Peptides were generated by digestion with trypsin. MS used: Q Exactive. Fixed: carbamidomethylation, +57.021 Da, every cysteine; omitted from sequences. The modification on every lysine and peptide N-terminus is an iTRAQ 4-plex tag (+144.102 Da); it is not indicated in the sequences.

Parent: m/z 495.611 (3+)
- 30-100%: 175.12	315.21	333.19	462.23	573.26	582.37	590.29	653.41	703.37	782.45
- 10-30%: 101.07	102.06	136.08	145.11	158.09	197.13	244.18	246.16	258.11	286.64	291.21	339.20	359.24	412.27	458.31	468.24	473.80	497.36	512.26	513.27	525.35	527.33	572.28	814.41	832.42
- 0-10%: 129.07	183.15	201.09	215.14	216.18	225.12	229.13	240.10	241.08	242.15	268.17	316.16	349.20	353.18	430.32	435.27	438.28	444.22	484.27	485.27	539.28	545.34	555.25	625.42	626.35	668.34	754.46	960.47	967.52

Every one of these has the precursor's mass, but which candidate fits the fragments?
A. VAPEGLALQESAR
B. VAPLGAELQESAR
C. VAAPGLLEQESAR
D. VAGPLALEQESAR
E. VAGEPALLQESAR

B fits best. Matched b and y ions by option: 10 for A, 15 for B, 9 for C, 10 for D and 9 for E.

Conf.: confident
Assigned peaks: 175.12 [y1], 246.16 [y2], 333.19 [y3], 462.23 [y4], 590.29 [y5], 703.37 [y6], 832.42 [y7], 960.47 [y9], 244.18 [b1], 315.21 [b2], 412.27 [b3], 525.35 [b4], 582.37 [b5], 653.41 [b6], 782.45 [b7], 158.09 [y1-NH3], 229.13 [y2-NH3], 316.16 [y3-NH3], 444.22 [y4-H2O], 572.28 [y5-H2O], 573.26 [y5-NH3], 286.64 [y5-H2O 2+], 814.41 [y7-H2O], 216.18 [a1], 497.36 [a4], 625.42 [a6], 754.46 [a7], 129.07 [GA internal], 201.09 [AE internal], 240.10 [QE-H2O internal], 242.15 [LQ internal], 258.11 [QE internal], 268.17 [PLG internal], 339.20 [APLG internal], 468.24 [PLGAE internal], 101.07 [Q immonium], 102.06 [E immonium], 145.11 [whole tag]